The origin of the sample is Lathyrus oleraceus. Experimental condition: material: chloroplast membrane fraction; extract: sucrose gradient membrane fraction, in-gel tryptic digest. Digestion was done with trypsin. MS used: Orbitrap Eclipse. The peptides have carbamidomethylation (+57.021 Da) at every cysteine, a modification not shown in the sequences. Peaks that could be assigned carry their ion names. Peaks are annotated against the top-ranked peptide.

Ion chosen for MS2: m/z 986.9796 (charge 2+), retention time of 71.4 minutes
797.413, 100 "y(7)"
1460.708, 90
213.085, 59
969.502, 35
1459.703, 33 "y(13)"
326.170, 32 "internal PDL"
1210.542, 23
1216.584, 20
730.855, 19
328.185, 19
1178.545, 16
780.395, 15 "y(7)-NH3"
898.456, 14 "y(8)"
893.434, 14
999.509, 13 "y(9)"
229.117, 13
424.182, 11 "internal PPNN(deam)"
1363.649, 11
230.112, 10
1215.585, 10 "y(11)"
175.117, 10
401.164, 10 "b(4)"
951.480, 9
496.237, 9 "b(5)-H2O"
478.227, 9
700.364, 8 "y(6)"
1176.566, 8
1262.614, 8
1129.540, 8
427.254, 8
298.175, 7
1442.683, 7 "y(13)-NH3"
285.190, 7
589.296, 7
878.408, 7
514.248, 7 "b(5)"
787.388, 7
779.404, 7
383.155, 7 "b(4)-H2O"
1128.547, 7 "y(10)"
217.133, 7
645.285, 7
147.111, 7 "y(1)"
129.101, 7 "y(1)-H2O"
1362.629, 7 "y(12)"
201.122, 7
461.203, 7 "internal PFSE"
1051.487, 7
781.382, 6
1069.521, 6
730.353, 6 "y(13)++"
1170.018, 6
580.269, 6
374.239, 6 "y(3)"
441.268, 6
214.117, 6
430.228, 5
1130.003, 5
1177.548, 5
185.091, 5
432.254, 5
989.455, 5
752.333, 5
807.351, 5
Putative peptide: STPDLPFSETTPPNN(deam)NIK 0.65; or STPDLPFSETTPPN(deam)NNIK 0.30
Protein: Smr domain-containing protein (KIW84_042401, A0A9D4XCW5)
Protein's organism: Pisum sativum
Observed mass: 1971.945 Da